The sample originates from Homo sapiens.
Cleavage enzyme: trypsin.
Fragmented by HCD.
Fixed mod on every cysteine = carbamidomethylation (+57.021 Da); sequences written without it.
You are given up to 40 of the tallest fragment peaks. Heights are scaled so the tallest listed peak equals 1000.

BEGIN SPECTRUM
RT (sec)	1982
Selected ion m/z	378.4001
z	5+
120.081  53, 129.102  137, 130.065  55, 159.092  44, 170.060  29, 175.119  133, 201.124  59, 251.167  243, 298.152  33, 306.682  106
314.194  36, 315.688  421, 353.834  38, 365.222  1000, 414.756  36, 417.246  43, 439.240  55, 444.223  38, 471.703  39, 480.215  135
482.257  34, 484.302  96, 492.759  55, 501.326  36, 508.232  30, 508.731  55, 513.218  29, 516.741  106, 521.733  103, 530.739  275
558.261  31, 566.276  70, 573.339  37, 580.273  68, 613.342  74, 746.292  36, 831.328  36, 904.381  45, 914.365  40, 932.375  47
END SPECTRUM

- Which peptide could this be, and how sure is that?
  KWEEDRDTVVEGLRR 0.99

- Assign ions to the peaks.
  y1 at 175.12; y4 at 501.33; y4++ at 251.17; y5++ at 315.69; y6++ at 365.22; y7++ at 414.76; y11+++ at 439.24; y12+++ at 482.26; b3 at 444.22; b7++ at 480.22; b8++ at 530.74; b9++ at 580.27; y2-NH3 at 314.19; y4-NH3 at 484.30; y5-NH3 at 613.34; y5-H2O++ at 306.68; b2-NH3 at 298.15; b7-NH3++ at 471.70; b8-H2O++ at 521.73; internal TV at 201.12; W immonium at 159.09

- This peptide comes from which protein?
  1-acyl-sn-glycerol-3-phosphate acyltransferase gamma (AGPAT3, Q9NRZ7), residues 147 to 161.

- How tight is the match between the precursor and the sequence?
  Calculated m/z: 378.3993; error: +2.2 ppm.

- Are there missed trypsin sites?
  3, C-terminal to K1, R6 and R14.

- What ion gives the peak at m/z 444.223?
  Assignment for m/z 444.223: b3, i.e. the first 3 residues (KWE), charge 1+.